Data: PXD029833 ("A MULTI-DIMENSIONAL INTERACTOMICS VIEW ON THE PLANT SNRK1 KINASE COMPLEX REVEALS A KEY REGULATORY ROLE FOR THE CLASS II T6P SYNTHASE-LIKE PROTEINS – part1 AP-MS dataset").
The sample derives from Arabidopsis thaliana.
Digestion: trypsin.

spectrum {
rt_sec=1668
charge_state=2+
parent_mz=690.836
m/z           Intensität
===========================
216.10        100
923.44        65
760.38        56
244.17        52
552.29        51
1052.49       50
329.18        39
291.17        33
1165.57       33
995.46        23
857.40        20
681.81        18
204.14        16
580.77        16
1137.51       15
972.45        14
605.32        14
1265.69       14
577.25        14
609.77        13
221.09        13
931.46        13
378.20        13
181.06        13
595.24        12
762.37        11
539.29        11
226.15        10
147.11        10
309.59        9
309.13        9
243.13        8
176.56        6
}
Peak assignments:
  216.10 b2
  923.44 y8
  760.38 y7
  244.17 y2
  552.29 y5
  1052.49 y9
  329.18 b3
  1165.57 y10
  1137.51 b10
  226.15 y2-H2O
  147.11 y1
  309.13 internal HGN
  243.13 internal LE
Likeliest peptide: SQLEYAHGNHPK - confident, 99%
Modified residues: none
Molecular formula: C60H89N19O19
Calculated monoisotopic mass: 1379.6582 Da
Matched intensity: 63%
Bonds covered: 7 of 11